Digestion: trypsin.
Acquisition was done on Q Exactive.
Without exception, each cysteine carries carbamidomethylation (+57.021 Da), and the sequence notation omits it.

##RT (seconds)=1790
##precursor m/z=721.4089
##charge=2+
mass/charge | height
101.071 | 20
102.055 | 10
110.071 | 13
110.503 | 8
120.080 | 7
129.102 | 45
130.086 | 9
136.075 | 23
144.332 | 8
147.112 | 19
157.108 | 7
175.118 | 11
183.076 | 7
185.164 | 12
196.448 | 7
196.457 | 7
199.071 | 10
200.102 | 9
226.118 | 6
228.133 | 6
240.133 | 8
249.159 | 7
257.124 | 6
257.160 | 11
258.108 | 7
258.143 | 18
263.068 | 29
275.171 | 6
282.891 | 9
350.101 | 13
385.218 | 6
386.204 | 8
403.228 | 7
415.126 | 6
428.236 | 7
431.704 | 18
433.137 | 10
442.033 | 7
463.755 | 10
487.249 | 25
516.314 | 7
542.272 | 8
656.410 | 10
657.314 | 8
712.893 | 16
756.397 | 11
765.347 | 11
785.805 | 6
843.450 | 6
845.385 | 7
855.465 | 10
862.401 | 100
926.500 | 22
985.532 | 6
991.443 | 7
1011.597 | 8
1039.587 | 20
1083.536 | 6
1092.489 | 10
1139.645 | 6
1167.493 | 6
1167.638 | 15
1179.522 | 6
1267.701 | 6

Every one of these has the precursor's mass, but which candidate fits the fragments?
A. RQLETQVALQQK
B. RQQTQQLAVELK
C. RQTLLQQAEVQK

Option A. Totals of matched b and y ions: 11 for A, 1 for B and 3 for C.

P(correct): 99%
Annotated peaks:
101.071: imm. Q
102.055: imm. E
129.102: y1-H2O+
130.086: y1-NH3+
147.112: y1+
257.160: y2-H2O+
258.143: y2-NH3+
275.171: y2+
385.218: y3-H2O+
386.204: y3-NH3+
403.228: y3+
428.236: b7++
463.755: b8++
516.314: y4+
712.893: precursor-NH3++
756.397: b6+
855.465: b7+
926.500: b8+
1011.597: a9+
1039.587: b9+
1139.645: y10-H2O+
1167.638: b10+
1267.701: y11-H2O+